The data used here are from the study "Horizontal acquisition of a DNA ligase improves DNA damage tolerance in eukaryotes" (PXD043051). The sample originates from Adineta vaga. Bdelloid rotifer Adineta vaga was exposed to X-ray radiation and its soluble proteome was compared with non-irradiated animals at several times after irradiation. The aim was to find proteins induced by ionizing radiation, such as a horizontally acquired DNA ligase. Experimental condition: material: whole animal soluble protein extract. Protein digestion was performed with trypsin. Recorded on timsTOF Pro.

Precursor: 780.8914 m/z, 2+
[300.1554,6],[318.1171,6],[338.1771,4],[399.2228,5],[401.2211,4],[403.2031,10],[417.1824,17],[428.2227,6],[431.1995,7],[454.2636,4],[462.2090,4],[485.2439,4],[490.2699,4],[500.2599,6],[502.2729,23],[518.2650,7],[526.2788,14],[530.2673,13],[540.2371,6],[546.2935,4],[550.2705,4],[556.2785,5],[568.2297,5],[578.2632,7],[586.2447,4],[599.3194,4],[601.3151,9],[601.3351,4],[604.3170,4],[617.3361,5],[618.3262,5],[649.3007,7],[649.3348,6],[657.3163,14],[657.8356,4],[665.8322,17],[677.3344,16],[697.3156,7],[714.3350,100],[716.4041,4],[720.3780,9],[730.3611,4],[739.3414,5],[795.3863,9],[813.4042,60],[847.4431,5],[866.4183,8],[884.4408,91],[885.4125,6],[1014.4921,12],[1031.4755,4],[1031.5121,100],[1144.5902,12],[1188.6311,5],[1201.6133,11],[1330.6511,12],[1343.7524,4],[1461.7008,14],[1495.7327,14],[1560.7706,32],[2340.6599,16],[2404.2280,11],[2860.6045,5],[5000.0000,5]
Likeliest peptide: VMEGLFAVGMNQHK
Match probability: 0.99
Not ruled out: none
Modifications: none
Error: +6.0 ppm
Bond coverage: 10 of 13
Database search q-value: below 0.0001
Measured neutral mass: 1559.768 Da
Order not fixed by the main ion series: N11-K14
Peak assignments:
int. EGL 300.1554
b(4) 417.1824
int. MEGL 431.1995
a(5) 502.2729
y(4) 526.2788
b(5) 530.2673
y(11)++ 601.3151
a(6) 649.3348
y(5) 657.3163
y(12)++ 665.8322
b(6) 677.3344
y(6)-NH3 697.3156
y(6) 714.3350
b(7)-H2O 730.3611
y(7) 813.4042
b(8) 847.4431
y(8) 884.4408
y(9)-NH3 1014.4921
y(9) 1031.5121
y(10) 1144.5902
y(11) 1201.6133
y(12) 1330.6511
y(13) 1461.7008
prec 1560.7706